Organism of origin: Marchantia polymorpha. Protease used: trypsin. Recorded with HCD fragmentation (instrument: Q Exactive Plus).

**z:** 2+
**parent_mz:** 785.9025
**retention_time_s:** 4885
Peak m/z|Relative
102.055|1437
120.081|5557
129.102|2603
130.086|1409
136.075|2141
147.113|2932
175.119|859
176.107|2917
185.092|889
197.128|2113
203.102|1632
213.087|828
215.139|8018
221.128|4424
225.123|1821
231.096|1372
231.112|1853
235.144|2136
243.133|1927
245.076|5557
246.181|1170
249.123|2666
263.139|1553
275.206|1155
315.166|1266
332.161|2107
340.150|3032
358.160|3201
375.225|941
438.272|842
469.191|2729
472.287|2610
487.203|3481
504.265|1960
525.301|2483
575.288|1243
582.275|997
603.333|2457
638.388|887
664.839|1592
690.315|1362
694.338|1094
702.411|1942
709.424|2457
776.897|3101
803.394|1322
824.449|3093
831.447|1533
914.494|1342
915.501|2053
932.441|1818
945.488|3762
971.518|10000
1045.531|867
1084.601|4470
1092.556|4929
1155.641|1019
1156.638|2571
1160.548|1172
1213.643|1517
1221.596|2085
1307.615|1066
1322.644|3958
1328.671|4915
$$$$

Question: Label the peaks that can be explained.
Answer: 147.113 (y1), 275.206 (y2), 438.272 (y3), 525.301 (y4), 638.388 (y5), 709.424 (y6), 824.449 (y7), 971.518 (y8), 1084.601 (y9), 1213.643 (y10), 1328.671 (y11), 664.839 (y11++), 243.133 (b2), 358.160 (b3), 487.203 (b4), 129.102 (y1-H2O), 130.086 (y1-NH3), 225.123 (b2-H2O), 340.150 (b3-H2O), 469.191 (b4-H2O), 582.275 (b5-H2O), 102.055 (a1), 215.139 (a2), 776.897 (precursor-H2O++), 245.076 (internal DE), 120.081 (immonium F), 136.075 (immonium Y)

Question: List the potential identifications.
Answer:
#1 EIDEIFDAISYKK, probability 99%
Further peaks fit a co-eluting peptide: FTTEFNEVVEEVK, charge 2, m/z 785.88; its peaks: 246.181 (y2), 249.123 (b2), 375.225 (y3), 504.265 (y4), 603.333 (y5), 831.447 (y7), 945.488 (y8), 1092.556 (y9), 1221.596 (y10), 1322.644 (y11)